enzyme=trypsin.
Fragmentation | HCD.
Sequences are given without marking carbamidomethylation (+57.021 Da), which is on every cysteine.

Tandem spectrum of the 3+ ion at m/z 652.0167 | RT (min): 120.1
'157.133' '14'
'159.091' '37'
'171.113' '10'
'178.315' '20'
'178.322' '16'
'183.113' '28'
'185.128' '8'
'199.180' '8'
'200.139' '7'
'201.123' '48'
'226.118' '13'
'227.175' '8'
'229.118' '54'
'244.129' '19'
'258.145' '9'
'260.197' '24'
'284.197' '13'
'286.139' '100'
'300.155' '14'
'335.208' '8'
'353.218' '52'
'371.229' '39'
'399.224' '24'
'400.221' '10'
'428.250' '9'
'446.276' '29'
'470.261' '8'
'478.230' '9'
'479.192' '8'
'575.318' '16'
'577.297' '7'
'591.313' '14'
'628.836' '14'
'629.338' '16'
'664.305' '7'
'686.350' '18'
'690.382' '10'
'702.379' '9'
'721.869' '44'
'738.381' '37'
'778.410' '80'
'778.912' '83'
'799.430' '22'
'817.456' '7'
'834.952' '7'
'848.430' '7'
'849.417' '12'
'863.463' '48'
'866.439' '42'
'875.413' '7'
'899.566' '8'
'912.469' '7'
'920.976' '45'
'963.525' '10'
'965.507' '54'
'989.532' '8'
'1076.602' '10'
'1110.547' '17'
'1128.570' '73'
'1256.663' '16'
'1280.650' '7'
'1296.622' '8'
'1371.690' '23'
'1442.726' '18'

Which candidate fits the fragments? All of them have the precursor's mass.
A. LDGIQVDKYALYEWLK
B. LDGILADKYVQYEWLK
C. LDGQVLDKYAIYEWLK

B, namely LDGILADKYVQYEWLK. For the b and y ions, the match counts are 11 for A, 21 for B and 9 for C.

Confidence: very strong
Fragment matches: internal-LA-CO 157.133, imm(W) 159.091, internal-GI 171.113, internal-LA 185.128, internal-IL-CO 199.180, a2 201.123, internal-IL 227.175, b2 229.118, internal-DK 244.129, a3 258.145, y2 260.197, internal-GIL 284.197, b3 286.139, internal-LAD 300.155, a4 371.229, b4 399.224, internal-LADK 428.250, y3 446.276, internal-ADKY 478.230, internal-YEW 479.192, y4 575.318, y9++ 628.836, y9++ isotope 629.338, y10++ 686.350, y11++ 721.869, y5 738.381, y12++ 778.410, y12++ isotope 778.912, y13++ 834.952, y6-H2O 848.430, y6-NH3 849.417, y14++ 863.463, y6 866.439, y15-NH3++ 912.469, y15++ 920.976, y7 965.507, b9 989.532, y8 1128.570, y9 1256.663, y10 1371.690, y11 1442.726